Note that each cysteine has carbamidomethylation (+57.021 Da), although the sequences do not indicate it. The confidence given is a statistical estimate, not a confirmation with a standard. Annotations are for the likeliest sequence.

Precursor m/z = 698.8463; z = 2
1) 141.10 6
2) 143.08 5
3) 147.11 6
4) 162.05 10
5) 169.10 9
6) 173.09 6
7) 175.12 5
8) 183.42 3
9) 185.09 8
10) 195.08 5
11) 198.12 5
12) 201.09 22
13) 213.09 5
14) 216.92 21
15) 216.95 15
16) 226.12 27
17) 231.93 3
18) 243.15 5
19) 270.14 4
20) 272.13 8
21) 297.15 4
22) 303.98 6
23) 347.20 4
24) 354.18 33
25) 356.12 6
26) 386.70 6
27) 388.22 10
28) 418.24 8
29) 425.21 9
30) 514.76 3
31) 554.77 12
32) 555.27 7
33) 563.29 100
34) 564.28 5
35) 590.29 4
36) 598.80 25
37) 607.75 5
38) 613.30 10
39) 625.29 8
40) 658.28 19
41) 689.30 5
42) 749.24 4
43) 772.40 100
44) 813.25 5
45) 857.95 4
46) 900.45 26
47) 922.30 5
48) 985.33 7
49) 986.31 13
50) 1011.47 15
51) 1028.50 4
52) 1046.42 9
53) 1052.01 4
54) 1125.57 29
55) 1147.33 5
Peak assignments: {"y7": 772.40, "y10(2+)": 563.29, "internal PQQ": 354.18, "y10": 1125.57, "internal PQ": 226.12, "y8": 900.45, "y11(2+)": 598.80, "b2": 201.09, "y9-NH3": 1011.47, "y10-NH3(2+)": 554.77, "internal APQQ": 425.21, "internal AP": 169.10, "b3": 272.13, "y4": 418.24, "b6": 625.29, "internal AP-CO": 141.10, "y7(2+)": 386.70, "a2": 173.09, "y1": 175.12, "internal AA": 143.08, "internal PQ-CO": 198.12, "y9": 1028.50, "y11-NH3(2+)": 590.29, "y3": 347.20, "y9(2+)": 514.76}
Matches:
  AEAPQQPQEAATR - very strong
Modifications: none
Elemental formula: C57H93N19O22
Precursor error: +2.7 ppm
Intensity explained: 69%
Taxon: Bos taurus
Measured neutral mass: 1395.678 Da

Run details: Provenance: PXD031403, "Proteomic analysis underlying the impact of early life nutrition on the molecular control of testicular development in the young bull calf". The origin of the sample is Bos taurus. Conditions of this sample: material: testes parenchyma. The protease here was trypsin. For these measurements the instrument was Q Exactive and fragmentation was done by HCD.